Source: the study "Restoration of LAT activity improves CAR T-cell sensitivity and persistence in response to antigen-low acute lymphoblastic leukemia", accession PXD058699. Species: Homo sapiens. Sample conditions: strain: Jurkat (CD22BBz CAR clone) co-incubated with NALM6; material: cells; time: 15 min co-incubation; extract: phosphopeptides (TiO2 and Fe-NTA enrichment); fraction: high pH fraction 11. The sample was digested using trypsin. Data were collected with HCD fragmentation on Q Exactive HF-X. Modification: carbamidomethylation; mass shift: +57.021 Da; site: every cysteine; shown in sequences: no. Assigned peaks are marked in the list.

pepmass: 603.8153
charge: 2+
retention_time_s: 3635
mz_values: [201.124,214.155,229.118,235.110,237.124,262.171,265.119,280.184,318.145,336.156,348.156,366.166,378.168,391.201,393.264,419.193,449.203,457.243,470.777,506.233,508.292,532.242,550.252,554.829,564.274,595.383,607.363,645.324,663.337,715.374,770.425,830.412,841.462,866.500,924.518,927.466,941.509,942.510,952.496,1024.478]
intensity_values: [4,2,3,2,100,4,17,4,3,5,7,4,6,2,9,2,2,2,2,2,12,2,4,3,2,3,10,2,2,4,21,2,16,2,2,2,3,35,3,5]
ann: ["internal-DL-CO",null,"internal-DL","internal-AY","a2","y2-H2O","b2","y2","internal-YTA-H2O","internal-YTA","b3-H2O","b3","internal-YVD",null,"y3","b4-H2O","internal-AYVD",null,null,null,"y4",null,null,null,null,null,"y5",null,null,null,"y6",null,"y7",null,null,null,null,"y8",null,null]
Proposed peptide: TYTAYVDLEK[+4.0251]
Probability: 99%
Chemical formula: C55H79[2H]4N11O19 | Error: +3.5 ppm | Bond coverage: 7 of 9 | Source protein: Tyrosine--tRNA ligase, cytoplasmic (YARS1, P54577) | Taxon: Homo sapiens | Order taken from the database: T1-Y2, E9-K10